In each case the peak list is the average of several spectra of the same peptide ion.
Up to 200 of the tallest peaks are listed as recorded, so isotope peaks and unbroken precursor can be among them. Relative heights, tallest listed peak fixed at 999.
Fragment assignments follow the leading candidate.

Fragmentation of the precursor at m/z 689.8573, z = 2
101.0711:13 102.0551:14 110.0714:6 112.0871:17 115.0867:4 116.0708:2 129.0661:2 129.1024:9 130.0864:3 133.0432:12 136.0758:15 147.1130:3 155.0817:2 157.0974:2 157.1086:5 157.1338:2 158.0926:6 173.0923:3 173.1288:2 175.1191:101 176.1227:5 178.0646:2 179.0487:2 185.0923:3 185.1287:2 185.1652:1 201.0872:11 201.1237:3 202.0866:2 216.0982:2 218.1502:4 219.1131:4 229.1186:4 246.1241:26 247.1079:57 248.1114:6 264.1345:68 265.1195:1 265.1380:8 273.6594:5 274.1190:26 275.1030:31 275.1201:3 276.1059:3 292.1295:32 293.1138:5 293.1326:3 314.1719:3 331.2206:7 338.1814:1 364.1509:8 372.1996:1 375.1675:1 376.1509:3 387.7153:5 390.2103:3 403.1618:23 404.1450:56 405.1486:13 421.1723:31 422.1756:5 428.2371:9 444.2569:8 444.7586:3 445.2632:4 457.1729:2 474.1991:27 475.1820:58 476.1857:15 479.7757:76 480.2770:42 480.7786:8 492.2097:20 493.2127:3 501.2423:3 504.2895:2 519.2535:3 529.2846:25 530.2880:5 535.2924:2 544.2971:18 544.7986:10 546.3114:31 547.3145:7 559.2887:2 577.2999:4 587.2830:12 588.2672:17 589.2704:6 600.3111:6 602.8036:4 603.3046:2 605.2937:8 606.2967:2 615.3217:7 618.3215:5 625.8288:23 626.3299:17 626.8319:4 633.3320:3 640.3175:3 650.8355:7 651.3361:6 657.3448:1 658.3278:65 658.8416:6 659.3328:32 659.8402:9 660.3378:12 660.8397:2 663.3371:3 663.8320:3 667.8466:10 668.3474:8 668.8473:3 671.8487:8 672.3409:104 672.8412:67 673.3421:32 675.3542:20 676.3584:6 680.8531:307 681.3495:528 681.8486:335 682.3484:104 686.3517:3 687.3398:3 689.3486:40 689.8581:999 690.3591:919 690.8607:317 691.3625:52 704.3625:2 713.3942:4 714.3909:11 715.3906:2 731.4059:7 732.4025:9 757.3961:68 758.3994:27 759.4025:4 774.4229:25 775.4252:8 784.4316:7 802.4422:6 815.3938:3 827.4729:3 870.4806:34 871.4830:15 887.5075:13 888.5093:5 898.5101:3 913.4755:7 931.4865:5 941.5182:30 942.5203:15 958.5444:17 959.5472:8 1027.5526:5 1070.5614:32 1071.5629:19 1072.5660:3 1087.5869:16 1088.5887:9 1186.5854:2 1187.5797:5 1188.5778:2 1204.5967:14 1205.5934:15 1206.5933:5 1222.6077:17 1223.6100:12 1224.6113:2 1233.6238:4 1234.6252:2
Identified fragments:
ion	m/z
a(1)	101.0711
Imm-E	102.0551
Imm-R-NH3	112.0871
Imm-Y	136.0758
y(1)-H2O	157.1086
int AL-CO	157.1338
y(1)-NH3	158.0926
int EA-CO	173.0923
y(1)	175.1191
y(1) isotope	176.1227
int AL	185.1287
int EA	201.0872
int VE-CO	201.1237
int EA isotope	202.0866
int TN	216.0982
int VE	229.1186
a(2)	264.1345
int YE-CO	265.1195
a(2) isotope	265.1380
b(2)-H2O	274.1190
b(2)-NH3	275.1030
b(2)-H2O isotope	275.1201
b(2)-NH3 isotope	276.1059
b(2)	292.1295
int YE	293.1138
b(2) isotope	293.1326
int EAL	314.1719
y(2)	331.2206
y(5) 2+	338.1814
int YEA	364.1509
int TNR	372.1996
y(6) 2+	387.7153
b(3)-H2O	403.1618
b(3)-NH3	404.1450
b(3)-NH3 isotope	405.1486
b(3)	421.1723
b(3) isotope	422.1756
y(3)-NH3	428.2371
y(7) 2+	444.2569
y(7) 2+ isotope	444.7586
b(4)-H2O	474.1991
b(4)-NH3	475.1820
b(4)-NH3 isotope	476.1857
y(8) 2+	479.7757
y(8) 2+ isotope	480.2770
y(8) 2+ 2nd isotope	480.7786
b(4)	492.2097
b(4) isotope	493.2127
int ETNR	501.2423
y(4)-NH3	529.2846
y(4)-NH3 isotope	530.2880
y(9)-H2O 2+	535.2924
y(9) 2+	544.2971
y(9) 2+ isotope	544.7986
y(4)	546.3114
y(4) isotope	547.3145
a(5)	577.2999
b(5)-H2O	587.2830
b(5)-NH3	588.2672
b(5)-NH3 isotope	589.2704
b(10) 2+	602.8036
b(10) 2+ isotope	603.3046
b(5)	605.2937
b(5) isotope	606.2967
y(10) 2+	625.8288
y(10) 2+ isotope	626.3299
y(10) 2+ 2nd isotope	626.8319
y(5)-H2O	657.3448
y(5)-NH3	658.3278
y(5)-NH3 isotope	659.3328
y(5)-NH3 2nd isotope	660.3378
y(5)	675.3542
a(6)	676.3584
parent-H2O 2+	680.8531
parent-NH3 2+	681.3495
parent-NH3 2+ isotope	681.8486
parent-NH3 2+ 2nd isotope	682.3484
b(6)-H2O	686.3517
b(6)-NH3	687.3398
parent 2+	689.8581
parent 2+ isotope	690.3591
parent 2+ 2nd isotope	690.8607
parent 2+ 3rd isotope	691.3625
b(6)	704.3625
y(6)-NH3	757.3961
y(6)-NH3 isotope	758.3994
y(6)-NH3 2nd isotope	759.4025
y(6)	774.4229
y(6) isotope	775.4252
b(7)-H2O	815.3938
y(7)-NH3	870.4806
y(7)-NH3 isotope	871.4830
y(7)	887.5075
y(7) isotope	888.5093
y(8)-NH3	941.5182
y(8)-NH3 isotope	942.5203
y(8)	958.5444
y(8) isotope	959.5472
y(9)-NH3	1070.5614
y(9)-NH3 isotope	1071.5629
y(9)-NH3 2nd isotope	1072.5660
y(9)	1087.5869
y(9) isotope	1088.5887
b(10)-H2O	1186.5854
b(10)-NH3	1187.5797
b(10)-NH3 isotope	1188.5778
b(10)	1204.5967
b(10) isotope	1205.5934
b(10) 2nd isotope	1206.5933
y(10)-NH3	1233.6238
y(10)-NH3 isotope	1234.6252
Proposed peptide: QYEALVETNRR (0.99)
Molecular formula: C58H95N19O20; Calculated mass: 1377.7001 Da; Cleavages seen: 9 of 10; Residues the ladder does not order: T8-N9

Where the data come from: The biological source of the sample is Homo sapiens. The method of fragmentation was HCD.